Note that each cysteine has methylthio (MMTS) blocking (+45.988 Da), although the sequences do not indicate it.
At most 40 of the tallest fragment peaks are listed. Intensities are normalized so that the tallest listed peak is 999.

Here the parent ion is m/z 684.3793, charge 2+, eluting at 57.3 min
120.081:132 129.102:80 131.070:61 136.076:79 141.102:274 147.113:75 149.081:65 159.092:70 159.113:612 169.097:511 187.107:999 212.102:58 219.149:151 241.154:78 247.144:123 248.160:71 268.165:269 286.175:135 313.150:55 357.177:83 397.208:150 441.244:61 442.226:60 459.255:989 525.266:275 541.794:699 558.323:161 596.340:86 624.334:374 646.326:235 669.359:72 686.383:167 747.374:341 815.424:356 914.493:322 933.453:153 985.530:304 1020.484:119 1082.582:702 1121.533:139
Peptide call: SVVPAVEQVPNTK
Assignment confidence: secure, 99%
Chemical formula: C60H102N16O20 | Monoisotopic mass: 1366.7456 Da | Intensity explained: 78% | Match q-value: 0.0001 | Organism: Marchantia polymorpha
Labelled peaks: 187.107 b2 | 459.255 y4 | 1082.582 y10 | 541.794 y10^2+ | 159.113 a2 | 169.097 b2-H2O | 624.334 int(PAVEQV) | 815.424 y7 | 914.493 y8 | 985.530 y9 | 525.266 int(PAVEQ) | 268.165 b3-H2O | 686.383 y6 | 558.323 y5 | 397.208 int(PAVE) | 286.175 b3 | 357.177 int(VEQ) | 129.102 y1-H2O | 147.113 y1 | 669.359 y6-NH3 | 248.160 y2 | 441.244 y4-H2O | 442.226 y4-NH3 | 212.102 int(PN) | 313.150 int(PNT)

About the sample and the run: Sample organism: Marchantia polymorpha. The protein sample was treated with trypsin for digestion. MS2 spectra: HCD, acquired on Orbitrap Exploris 480.